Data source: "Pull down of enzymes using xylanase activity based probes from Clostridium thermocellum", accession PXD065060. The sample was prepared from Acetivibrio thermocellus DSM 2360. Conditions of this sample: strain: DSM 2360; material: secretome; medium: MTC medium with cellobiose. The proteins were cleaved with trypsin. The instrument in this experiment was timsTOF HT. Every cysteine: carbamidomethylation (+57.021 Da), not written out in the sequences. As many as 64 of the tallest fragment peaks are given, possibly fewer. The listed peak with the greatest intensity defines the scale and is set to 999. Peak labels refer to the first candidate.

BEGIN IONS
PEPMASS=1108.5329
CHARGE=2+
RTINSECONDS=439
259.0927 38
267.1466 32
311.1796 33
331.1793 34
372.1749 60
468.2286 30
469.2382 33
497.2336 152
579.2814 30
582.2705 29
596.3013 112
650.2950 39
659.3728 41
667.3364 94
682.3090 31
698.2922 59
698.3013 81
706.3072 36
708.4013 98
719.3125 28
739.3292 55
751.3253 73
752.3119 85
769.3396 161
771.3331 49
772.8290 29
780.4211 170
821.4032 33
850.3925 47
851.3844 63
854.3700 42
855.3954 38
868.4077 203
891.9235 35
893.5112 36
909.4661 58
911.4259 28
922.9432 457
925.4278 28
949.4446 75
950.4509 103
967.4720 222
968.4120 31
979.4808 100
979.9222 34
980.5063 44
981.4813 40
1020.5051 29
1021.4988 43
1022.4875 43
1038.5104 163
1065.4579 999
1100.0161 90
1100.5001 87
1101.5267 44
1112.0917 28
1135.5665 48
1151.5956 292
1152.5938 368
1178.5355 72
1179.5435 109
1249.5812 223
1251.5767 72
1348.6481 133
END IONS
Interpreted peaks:
  259.0927 b2
  372.1749 b3
  469.2382 b4
  497.2336 internal PDNAV
  596.3013 internal PDNAVV
  682.3090 y5
  698.3013 b6
  739.3292 y6
  751.3253 b7-H2O
  752.3119 b7-NH3
  769.3396 b7
  850.3925 b8-H2O
  851.3844 b8-NH3
  854.3700 y7
  868.4077 b8
  922.9432 y17^2+
  949.4446 b9-H2O
  950.4509 b9-NH3
  967.4720 b9
  968.4120 y8
  979.4808 y18^2+
  1020.5051 b10-H2O
  1021.4988 b10-NH3
  1038.5104 b10
  1065.4579 y9
  1100.0161 p-NH3^2+
  1151.5956 b11
  1152.5938 b11 isotope
  1178.5355 y10
  1249.5812 y11
  1348.6481 y12
Best match: EEIPDNAVVAIPNDGTNEYR
Posterior probability: 99%
Mods: none | Calculated mass: 2215.0393 Da | Intensity explained: 74%